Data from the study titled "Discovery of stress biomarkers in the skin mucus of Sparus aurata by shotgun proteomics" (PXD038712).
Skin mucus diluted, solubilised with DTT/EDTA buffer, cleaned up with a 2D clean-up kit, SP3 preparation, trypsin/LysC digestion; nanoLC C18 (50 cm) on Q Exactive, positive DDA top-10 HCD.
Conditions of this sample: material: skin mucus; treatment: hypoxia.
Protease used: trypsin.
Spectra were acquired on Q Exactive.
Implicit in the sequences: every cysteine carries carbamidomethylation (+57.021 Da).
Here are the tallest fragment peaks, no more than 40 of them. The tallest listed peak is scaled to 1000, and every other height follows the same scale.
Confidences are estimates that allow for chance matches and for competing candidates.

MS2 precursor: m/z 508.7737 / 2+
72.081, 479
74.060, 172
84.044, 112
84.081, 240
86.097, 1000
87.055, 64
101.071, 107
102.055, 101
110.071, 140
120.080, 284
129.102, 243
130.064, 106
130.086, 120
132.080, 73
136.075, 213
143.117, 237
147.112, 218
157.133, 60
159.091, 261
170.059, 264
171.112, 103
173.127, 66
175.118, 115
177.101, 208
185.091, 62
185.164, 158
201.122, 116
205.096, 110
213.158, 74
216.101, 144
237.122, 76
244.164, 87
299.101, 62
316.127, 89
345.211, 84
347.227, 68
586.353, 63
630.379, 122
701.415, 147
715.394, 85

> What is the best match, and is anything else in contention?
WEAPSVTVK
Conf.: 0.99
Competing matches: none close

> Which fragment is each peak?
147.112	y1
347.227	y3
630.379	y6
701.415	y7
316.127	b2
129.102	y1-H2O
130.086	y1-NH3
72.081	imm. V
74.060	imm. T
84.044	imm. E-H2O
84.081	imm. K-NH3
102.055	imm. E
159.091	imm. W